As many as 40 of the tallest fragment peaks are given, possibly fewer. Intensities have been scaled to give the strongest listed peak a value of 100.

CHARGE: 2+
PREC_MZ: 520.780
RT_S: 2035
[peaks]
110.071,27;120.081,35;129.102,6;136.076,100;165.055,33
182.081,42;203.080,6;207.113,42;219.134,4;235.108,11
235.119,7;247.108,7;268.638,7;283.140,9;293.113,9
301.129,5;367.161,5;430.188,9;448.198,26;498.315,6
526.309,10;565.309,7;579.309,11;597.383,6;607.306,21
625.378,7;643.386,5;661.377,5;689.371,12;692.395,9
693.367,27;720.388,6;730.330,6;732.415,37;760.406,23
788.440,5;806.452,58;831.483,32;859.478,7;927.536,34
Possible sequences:
1. AYIQRGAVY: high, 99%
Modified residues: none
Calculated mass: 1039.5451 Da
Share of listed intensity explained: 56%
Protein match: Oxidized low-density lipoprotein receptor 1 (OLR1, P78380)
Protein's organism: Homo sapiens
Neutral mass: 1039.545 Da
Order taken from the database: A1-Y2, R5-G6
Peak labels:
y1	182.081
y5	565.309
y6	693.367
y7	806.452
b2	235.108
b6	689.371
b7	760.406
b8	859.478
a2	207.113
a6	661.377
a7	732.415
a8	831.483
immonium Y	136.076

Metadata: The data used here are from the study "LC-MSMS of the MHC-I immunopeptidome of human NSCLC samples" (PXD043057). Sample organism: Homo sapiens. Conditions of this sample: material: lung tumor tissue; clinical group: non-small cell lung carcinoma; extract: MHC class I immunoprecipitation (W6/32), eluted peptides. Enzyme field: none; sample not digested. Which instrument? orbitrap.